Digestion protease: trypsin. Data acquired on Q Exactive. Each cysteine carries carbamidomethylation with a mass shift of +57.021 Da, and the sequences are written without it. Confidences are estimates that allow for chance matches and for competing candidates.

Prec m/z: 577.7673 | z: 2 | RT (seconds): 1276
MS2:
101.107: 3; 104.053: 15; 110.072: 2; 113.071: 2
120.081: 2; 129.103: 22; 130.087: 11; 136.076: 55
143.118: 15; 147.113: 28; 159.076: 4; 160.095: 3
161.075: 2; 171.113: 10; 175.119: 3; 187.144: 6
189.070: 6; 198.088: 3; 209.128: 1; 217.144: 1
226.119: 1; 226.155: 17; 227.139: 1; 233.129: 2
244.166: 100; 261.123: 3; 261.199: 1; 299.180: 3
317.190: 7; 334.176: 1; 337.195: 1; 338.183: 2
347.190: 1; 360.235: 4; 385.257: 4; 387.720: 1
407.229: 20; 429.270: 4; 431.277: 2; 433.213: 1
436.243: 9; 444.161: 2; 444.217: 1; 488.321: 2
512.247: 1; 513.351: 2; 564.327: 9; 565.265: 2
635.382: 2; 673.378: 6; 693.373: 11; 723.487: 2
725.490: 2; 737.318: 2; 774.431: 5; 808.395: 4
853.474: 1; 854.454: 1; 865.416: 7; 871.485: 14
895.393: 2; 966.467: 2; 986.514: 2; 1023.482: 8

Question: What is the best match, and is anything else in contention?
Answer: MGTGDEGFGRK (99%)

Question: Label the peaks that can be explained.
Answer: immonium K = 101.107 | immonium M = 104.053 | immonium F = 120.081 | y1-18 = 129.103 | y1-17 = 130.087 | y1 = 147.113 | a2 = 161.075 | b2 = 189.070 | y6-18^2 = 338.183 | y6^2 = 347.190 | y3 = 360.235 | y8^2 = 433.213 | b5-18 = 444.161 | y10^2 = 512.247 | y5 = 564.327 | y6 = 693.373 | y7 = 808.395 | y8 = 865.416 | y9 = 966.467 | y10 = 1023.482

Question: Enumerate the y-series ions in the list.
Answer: y1, y3, y5, y6, y7, y8, y9 and y10.

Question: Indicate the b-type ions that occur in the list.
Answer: b2.

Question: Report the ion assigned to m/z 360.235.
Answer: m/z 360.235: y3, the last 3 residues (GRK), charge 1+.

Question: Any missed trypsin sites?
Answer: The count is 1, after R10.